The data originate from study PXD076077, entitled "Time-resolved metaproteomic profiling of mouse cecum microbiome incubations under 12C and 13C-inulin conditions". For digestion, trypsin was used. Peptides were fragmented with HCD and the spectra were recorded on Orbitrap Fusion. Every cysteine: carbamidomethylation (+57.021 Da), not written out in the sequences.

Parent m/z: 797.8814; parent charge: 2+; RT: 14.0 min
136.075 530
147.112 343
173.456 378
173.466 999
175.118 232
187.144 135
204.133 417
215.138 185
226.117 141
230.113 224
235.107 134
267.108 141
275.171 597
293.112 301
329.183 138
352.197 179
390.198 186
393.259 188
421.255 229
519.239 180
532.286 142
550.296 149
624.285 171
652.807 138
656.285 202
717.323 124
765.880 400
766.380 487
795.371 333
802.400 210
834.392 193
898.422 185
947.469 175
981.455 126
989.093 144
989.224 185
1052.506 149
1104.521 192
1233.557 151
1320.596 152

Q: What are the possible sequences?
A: IGIHEM[+15.9949]HIEEDAGK
P(correct): 0.99

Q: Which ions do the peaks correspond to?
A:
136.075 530 unassigned
147.112 343 y1
173.456 378 unassigned
173.466 999 unassigned
175.118 232 unassigned
187.144 135 unassigned
204.133 417 y2
215.138 185 unassigned
226.117 141 unassigned
230.113 224 unassigned
235.107 134 unassigned
267.108 141 unassigned
275.171 597 y3
293.112 301 unassigned
329.183 138 unassigned
352.197 179 unassigned
390.198 186 y4
393.259 188 a4
421.255 229 b4
519.239 180 y5
532.286 142 b5-H2O
550.296 149 b5
624.285 171 y11-CH4SO(2+)
652.807 138 unassigned
656.285 202 y11(2+)
717.323 124 unassigned
765.880 400 precursor-CH4SO(2+)
766.380 487 precursor-CH4SO(2+)+i
795.371 333 unassigned
802.400 210 unassigned
834.392 193 b7
898.422 185 y8
947.469 175 b8
981.455 126 y9-CH4SO
989.093 144 unassigned
989.224 185 unassigned
1052.506 149 unassigned
1104.521 192 unassigned
1233.557 151 unassigned
1320.596 152 b11

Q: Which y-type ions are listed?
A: y1, y2, y3, y4, y5, y8 and y11.

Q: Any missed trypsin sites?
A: None.